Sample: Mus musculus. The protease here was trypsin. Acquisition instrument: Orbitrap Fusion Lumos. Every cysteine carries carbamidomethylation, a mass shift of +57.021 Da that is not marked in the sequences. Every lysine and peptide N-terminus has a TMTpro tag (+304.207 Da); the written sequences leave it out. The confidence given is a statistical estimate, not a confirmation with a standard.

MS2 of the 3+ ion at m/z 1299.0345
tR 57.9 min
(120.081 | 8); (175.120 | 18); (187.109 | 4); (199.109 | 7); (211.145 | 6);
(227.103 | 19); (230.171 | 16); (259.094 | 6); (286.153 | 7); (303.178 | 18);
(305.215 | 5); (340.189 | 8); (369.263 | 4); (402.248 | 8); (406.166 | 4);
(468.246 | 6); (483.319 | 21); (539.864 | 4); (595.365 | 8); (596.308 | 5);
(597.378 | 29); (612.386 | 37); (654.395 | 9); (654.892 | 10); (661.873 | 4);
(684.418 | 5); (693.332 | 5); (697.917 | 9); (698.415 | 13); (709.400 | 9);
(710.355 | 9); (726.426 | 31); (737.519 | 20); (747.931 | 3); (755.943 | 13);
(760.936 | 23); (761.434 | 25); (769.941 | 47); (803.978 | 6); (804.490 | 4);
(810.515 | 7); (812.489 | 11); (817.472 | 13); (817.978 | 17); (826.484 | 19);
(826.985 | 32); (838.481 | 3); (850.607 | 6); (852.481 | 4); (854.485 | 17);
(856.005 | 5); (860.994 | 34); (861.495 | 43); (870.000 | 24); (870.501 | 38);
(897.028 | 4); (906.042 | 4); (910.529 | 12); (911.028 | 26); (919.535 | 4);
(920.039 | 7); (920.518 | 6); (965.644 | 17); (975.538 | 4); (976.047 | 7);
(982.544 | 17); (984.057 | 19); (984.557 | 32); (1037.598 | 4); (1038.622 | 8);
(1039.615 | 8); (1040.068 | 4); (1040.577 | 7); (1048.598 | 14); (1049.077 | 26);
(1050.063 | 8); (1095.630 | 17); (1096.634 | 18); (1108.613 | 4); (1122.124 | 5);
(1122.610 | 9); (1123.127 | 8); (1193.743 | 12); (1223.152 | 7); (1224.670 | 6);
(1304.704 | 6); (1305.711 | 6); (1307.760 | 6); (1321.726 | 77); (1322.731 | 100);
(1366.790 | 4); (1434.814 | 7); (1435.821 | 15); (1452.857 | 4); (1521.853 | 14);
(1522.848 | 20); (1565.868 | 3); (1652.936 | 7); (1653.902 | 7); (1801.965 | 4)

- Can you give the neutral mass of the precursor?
  3894.082 Da, calculated as (m/z − 1.00728) × 3.

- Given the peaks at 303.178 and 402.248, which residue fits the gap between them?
  The step is 99.070; valine (V) has residue mass 99.068 and matches it.

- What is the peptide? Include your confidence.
  KLDLDNSGSLSVEEFMSLPELQQNPLVQR
Confidence in the match: secure

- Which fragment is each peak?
  imm. F at 120.081; y1 at 175.120; int(SV) at 187.109; int(PE-CO) at 199.109; int(LP) at 211.145; int(PE) at 227.103; int(EE) at 259.094; y2-NH3 at 286.153; y2 at 303.178; tag ion at 305.215; int(LPE) at 340.189; b1(2+) at 369.263; y3 at 402.248; int(EEF) at 406.166; int(PELQ) at 468.246; b3(2+) at 483.319; b4(2+) at 539.864; y5-NH3 at 595.365; int(PELQQ) at 596.308; b5(2+) at 597.378; y5 at 612.386; b6(2+) at 654.395; b6(2+)+i at 654.892; b7(2+) at 697.917; b7(2+)+i at 698.415; y6-NH3 at 709.400; int(PELQQN) at 710.355; y6 at 726.426; b1 at 737.519; b9-H2O(2+) at 760.936; y13(2+) at 761.434; b9(2+) at 769.941; b10-H2O(2+) at 817.472; b10-NH3(2+) at 817.978; b10(2+) at 826.484; b10(2+)+i at 826.985; b2 at 850.607; y7 at 854.485; b11-H2O(2+) at 860.994; b11-NH3(2+) at 861.495; b11(2+) at 870.000; b11(2+)+i at 870.501; b12-H2O(2+) at 910.529; b12-NH3(2+) at 911.028; b12(2+) at 919.535; b12(2+)+i at 920.039; b3 at 965.644; b13-NH3(2+) at 975.538; b13-NH3(2+)+i at 976.047; y8 at 982.544; b13(2+) at 984.057; b13(2+)+i at 984.557; b14-NH3(2+) at 1040.068; b14-NH3(2+)+i at 1040.577; y9 at 1095.630; y9+i at 1096.634; b15(2+) at 1122.124; b5 at 1193.743; y10 at 1224.670; y11-NH3 at 1304.704; y11-NH3+i at 1305.711; y11 at 1321.726; y11+i at 1322.731; y12 at 1434.814; y13 at 1521.853; y13+i at 1522.848